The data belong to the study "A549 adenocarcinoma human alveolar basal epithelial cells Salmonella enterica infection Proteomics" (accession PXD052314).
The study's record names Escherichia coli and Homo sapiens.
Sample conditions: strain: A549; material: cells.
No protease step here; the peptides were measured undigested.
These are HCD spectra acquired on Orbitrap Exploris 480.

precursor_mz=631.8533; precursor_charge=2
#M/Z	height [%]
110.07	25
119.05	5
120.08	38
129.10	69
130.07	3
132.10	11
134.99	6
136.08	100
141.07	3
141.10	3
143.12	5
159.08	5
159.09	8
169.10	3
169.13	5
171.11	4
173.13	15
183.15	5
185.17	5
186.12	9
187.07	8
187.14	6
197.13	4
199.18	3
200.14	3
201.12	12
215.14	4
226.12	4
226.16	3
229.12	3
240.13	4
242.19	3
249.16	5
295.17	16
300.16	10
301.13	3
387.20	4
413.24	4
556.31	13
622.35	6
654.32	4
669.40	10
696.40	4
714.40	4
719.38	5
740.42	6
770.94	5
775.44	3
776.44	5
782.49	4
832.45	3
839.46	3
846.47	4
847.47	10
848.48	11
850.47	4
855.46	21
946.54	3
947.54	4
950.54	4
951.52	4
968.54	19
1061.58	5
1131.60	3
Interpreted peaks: y1 +I 132.10; y2 +Y 295.17; y7 850.47; b2 +GE 187.07; b3 +L 300.16; b4 +L 413.24; b6 +KQ 669.40; b8 +AD 855.46; b9 +L 968.54; b10 +Y 1131.60; y7-H2O 832.45; b9-H2O 950.54; b9-NH3 951.52; a2 159.08; immonium Y 136.08
Ranked matches:
1) GELLKQADLYI 0.99
PTMs: none; Chemical formula: C58H95N13O18; Precursor mass error: +0.2 ppm; Share of listed intensity explained: 37%; Bond coverage: 7 of 10; Residues whose order the peaks leave open: G1-E2, K5-Q6, A7-D8